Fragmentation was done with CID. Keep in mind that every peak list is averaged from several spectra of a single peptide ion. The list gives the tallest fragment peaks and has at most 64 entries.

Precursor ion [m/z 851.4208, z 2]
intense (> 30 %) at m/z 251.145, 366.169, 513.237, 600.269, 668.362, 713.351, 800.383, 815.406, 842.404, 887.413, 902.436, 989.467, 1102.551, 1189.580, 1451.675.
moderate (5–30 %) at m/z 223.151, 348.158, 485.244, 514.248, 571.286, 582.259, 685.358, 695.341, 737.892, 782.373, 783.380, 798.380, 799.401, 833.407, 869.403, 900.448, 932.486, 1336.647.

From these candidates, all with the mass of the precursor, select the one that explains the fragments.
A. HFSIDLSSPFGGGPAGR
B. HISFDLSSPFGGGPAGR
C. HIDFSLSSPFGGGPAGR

C, namely HIDFSLSSPFGGGPAGR.

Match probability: 99%
Interpreted peaks: 223.151 (a2); 251.145 (b2); 348.158 (b3-H2O); 366.169 (b3); 485.244 (a4); 513.237 (b4); 514.248 (b4+i); 571.286 (y7); 582.259 (b5-H2O); 600.269 (b5); 685.358 (a6); 695.341 (b6-H2O); 713.351 (b6); 782.373 (b7-H2O); 798.380 (y9-NH3); 800.383 (b7); 815.406 (y9); 842.404 (parent-H2O²⁺); 869.403 (b8-H2O); 887.413 (b8); 902.436 (y10); 989.467 (y11); 1102.551 (y12); 1189.580 (y13); 1336.647 (y14); 1451.675 (y15)